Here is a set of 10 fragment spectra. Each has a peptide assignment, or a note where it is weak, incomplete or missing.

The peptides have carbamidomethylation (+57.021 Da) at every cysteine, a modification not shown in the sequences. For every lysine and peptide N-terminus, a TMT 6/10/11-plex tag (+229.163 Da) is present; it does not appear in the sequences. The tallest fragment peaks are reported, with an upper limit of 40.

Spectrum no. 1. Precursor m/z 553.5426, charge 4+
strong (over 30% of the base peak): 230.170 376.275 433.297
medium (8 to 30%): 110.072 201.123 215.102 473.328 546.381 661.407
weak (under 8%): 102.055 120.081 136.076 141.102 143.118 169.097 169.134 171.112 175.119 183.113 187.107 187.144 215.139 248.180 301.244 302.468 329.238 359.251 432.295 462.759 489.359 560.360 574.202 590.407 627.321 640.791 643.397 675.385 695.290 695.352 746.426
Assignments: no ion series assigned
ID: no peptide assigned

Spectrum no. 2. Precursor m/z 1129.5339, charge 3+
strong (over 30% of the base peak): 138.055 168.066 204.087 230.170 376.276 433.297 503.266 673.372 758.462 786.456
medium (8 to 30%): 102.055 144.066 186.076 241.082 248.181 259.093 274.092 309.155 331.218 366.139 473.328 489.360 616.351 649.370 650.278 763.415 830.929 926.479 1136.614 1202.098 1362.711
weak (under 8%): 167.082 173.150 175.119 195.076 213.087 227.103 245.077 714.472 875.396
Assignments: no ion series assigned
ID: unknown

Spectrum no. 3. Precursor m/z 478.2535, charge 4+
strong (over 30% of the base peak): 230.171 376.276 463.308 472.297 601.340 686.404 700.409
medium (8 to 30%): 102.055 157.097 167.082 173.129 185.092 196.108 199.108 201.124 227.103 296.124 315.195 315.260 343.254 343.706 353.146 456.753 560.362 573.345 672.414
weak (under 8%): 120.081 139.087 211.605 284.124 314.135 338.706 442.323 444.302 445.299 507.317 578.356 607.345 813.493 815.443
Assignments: 376.276 is y(1); 463.308 is y(2); 560.362 is y(3); 343.254 is b(1); 472.297 is b(2); 601.340 is b(3); 700.409 is b(4); 813.493 is b(5); 445.299 is y(2)-H2O; 315.195 is y(4)-H3PO4++; 686.404 is y(5)-H3PO4; 343.706 is y(5)-H3PO4++; 815.443 is y(6)-H3PO4; 456.753 is y(7)-H3PO4++; 315.260 is a(1); 444.302 is a(2); 573.345 is a(3); 672.414 is a(4); 157.097 is int. SP-CO; 167.082 is int. SP-H2O; 173.129 is int. LS-CO; 185.092 is int. SP; 199.108 is int. PE-CO; 201.124 is int. LS; 227.103 is int. PE; 284.124 is int. PEG; 296.124 is int. SPE-H2O; 314.135 is int. SPE; 102.055 is imm(E); 230.171 is tag ion
ID: IEEVLSPEGS[+79.9663]PSK
Probability correct: 99%
Matched intensity: 91% | Bond coverage: 8 of 12 | Organism: Homo sapiens

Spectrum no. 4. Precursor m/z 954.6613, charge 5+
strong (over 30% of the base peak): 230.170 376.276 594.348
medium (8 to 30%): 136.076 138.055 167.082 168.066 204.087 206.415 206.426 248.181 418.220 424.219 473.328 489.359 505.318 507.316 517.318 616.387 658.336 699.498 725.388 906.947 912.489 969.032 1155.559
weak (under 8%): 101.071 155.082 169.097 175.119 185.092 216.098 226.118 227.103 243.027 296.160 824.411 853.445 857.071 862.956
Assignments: no ion series assigned
ID: unknown

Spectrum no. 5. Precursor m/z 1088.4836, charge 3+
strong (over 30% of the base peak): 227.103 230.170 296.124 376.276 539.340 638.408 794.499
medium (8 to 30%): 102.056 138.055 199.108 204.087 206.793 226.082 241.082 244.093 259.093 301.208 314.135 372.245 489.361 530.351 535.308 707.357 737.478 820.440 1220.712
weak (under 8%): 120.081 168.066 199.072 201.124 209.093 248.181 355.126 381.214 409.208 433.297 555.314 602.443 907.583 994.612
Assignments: no ion series assigned
ID: no peptide assigned

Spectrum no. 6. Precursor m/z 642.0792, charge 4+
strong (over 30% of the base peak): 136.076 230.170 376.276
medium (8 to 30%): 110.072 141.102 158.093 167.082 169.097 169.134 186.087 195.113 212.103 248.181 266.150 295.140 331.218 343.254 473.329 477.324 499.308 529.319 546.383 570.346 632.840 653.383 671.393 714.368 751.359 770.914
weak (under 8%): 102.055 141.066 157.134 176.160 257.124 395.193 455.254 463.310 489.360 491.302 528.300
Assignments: 376.276 is y(1); 477.324 is y(2); 632.840 is y(9)++; 714.368 is y(10)++; 770.914 is y(11)++; 343.254 is b(1); 499.308 is b(3)-H3PO4; 570.346 is b(4)-H3PO4; 671.393 is b(5)-H3PO4; 751.359 is b(5)-H2O; 257.124 is int. ANA; 136.076 is imm(Y); 230.170 is tag ion
ID: LSS[+79.9663]ATANALYSSNLRDDTK
Probability correct: 50%
Alternative assignments: LS[+79.9663]SATANALYSSNLRDDTK (prob. 45%)
Same sequence; the site is what is uncertain.
Organism: Homo sapiens

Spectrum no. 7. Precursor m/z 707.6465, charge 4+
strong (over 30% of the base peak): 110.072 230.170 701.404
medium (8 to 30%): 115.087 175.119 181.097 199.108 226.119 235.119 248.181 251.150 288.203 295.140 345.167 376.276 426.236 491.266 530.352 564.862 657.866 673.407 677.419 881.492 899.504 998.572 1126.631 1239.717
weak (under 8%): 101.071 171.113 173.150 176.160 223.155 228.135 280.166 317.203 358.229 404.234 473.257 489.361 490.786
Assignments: 376.276 is y(1); 530.352 is y(6)++; 317.203 is b(1); 404.234 is b(2); 491.266 is b(3); 701.404 is b(5); 899.504 is b(7); 998.572 is b(8); 1126.631 is b(9); 1239.717 is b(10); 564.862 is y(7)-H3PO4++; 677.419 is y(9)-H3PO4++; 473.257 is b(3)-H2O; 881.492 is b(7)-H2O; 673.407 is a(5); 171.113 is int. PT-CO; 181.097 is int. PT-H2O; 199.108 is int. PT; 223.155 is int. LH-CO; 226.119 is int. PQ; 228.135 is int. VQ; 235.119 is int. HP; 251.150 is int. LH; 426.236 is int. PTVQ; 101.071 is imm(Q); 110.072 is imm(H); 230.170 is tag ion
ID: SSSPLPTVQLHPQS[+79.9663]PTAGKK
Probability correct: 98%
Matched intensity: 82% | Bond coverage: 10 of 19 | Organism: Homo sapiens

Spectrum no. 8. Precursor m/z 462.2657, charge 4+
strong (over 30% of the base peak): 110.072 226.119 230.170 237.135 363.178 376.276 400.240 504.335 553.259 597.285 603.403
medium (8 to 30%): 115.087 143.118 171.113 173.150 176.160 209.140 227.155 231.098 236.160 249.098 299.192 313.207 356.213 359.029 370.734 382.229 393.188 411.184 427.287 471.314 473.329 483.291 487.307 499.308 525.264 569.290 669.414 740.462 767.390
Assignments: no ion series assigned
ID: none found

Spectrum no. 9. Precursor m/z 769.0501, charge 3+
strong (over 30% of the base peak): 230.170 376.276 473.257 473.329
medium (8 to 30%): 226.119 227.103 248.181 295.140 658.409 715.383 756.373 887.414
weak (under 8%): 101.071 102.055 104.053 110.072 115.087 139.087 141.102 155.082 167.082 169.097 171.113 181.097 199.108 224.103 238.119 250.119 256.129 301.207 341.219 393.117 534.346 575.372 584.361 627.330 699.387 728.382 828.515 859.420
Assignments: 376.276 is y(1); 473.329 is y(2); 658.409 is y(4); 828.515 is y(6); 301.207 is b(1); 473.257 is b(3); 627.330 is b(5); 756.373 is b(6); 887.414 is b(7); 584.361 is y(3)-NH3; 859.420 is y(14)-H2O++; 728.382 is a(6); 155.082 is int. PG; 171.113 is int. GL; 181.097 is int. PT-H2O; 199.108 is int. PT; 226.119 is int. PQ; 238.119 is int. PTG-H2O; 256.129 is int. PTG; 393.117 is int. PQS[+79.9663]; 101.071 is imm(Q); 102.055 is imm(E); 104.053 is imm(M); 230.170 is tag ion
ID: AGDPGEMPQS[+79.9663]PTGLGQPK
Probability correct: 90%
Alternative assignments: AGDPGEMPQSPT[+79.9663]GLGQPK (prob. 10%)
Same sequence; the site is what is uncertain.
Matched intensity: 78% | Bond coverage: 9 of 17 | Organism: Homo sapiens

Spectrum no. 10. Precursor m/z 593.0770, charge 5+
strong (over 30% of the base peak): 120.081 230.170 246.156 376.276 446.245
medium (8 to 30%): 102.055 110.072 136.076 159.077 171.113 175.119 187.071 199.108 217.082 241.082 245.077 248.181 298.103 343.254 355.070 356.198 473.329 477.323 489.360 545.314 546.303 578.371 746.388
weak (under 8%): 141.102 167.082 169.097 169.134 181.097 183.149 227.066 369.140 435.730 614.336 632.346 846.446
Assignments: no ion series assigned
ID: not identified

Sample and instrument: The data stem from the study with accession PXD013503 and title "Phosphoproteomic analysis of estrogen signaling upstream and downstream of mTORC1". The sample was prepared from Homo sapiens. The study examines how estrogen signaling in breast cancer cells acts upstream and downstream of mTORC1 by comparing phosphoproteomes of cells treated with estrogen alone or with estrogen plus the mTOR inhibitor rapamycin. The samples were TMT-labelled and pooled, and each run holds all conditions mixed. Measured on Q Exactive.